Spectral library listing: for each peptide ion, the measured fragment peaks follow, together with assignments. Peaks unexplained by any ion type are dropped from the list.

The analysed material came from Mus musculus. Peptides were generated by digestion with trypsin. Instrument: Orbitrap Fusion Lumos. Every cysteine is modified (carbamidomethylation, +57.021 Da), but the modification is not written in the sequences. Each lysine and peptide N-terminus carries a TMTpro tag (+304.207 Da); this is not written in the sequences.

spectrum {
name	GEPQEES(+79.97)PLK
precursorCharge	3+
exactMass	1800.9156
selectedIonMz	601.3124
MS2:
305.214	25 (cleaved tag)
331.232	12 (y3^2)
355.161	7 (int(EPQ))
362.236	9 (b1)
451.320	100 (y1)
463.284	13 (a2)
491.278	99 (b2)
564.404	40 (y2)
588.332	9 (b3)
661.457	19 (y3)
688.395	8 (a4)
716.390	35 (b4)
730.479	24 (y4-H3PO4)
845.432	18 (b5)
859.521	7 (y5-H3PO4)
1043.495	14 (b7-H3PO4)
}
Probability correct: 99%